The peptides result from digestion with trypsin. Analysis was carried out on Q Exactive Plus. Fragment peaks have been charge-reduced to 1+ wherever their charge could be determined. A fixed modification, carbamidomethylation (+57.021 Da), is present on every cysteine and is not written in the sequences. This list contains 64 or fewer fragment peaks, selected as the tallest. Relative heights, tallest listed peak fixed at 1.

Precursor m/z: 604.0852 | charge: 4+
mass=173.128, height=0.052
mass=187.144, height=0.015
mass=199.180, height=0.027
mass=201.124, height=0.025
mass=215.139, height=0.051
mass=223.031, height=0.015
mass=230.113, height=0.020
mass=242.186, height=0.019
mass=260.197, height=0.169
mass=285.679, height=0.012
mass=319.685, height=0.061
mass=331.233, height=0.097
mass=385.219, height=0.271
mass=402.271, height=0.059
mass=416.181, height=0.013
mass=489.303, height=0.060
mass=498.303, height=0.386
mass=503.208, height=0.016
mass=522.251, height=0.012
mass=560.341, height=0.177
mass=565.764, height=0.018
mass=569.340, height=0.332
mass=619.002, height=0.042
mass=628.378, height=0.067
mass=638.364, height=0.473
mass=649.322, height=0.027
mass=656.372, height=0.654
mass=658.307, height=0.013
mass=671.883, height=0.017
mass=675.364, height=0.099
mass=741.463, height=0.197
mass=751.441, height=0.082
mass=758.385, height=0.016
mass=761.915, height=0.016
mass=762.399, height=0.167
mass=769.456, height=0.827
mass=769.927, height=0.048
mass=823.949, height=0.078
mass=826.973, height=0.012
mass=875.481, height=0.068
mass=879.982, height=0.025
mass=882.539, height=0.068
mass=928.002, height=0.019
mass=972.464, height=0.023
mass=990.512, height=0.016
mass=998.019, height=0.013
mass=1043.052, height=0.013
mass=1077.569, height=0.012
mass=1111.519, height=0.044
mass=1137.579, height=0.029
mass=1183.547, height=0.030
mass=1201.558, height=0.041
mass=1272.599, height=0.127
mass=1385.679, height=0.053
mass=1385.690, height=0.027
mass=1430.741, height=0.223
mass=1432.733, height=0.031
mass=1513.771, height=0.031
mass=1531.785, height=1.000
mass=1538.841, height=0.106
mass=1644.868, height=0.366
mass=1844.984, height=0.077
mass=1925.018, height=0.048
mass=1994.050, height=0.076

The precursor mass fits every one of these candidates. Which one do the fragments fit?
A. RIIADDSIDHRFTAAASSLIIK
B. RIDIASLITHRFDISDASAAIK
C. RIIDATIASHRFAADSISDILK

Which one? B, RIDIASLITHRFDISDASAAIK.

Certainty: almost certain, 99%
Interpreted peaks: 1531.79 = y14; 769.46 = b7; 656.37 = b6; 638.36 = b6-18; 498.30 = b4; 1644.87 = y15; 569.34 = b5; 385.22 = b3; 1430.74 = y13; 741.46 = a7; 560.34 = y6; 260.20 = y2; 762.40 = y8; 1538.84 = b13; 675.36 = y7; 331.23 = y3; 751.44 = b7-18; 1844.98 = y17; 1994.05 = b18-18; 875.48 = y9; 882.54 = b8; 628.38 = a6; 319.69 = b6-18^2+; 489.30 = y5; 402.27 = y4; 173.13 = int(SL-28); 215.14 = int(IT); 1925.02 = b17; 769.93 = b13^2+; 1513.77 = y14-18; 1137.58 = y11; 201.12 = int(SL); 230.11 = int(ASA); 242.19 = y2-18; 990.51 = y10; 187.14 = int(IT-28); 998.02 = b18-17^2+; 1077.57 = b20^2+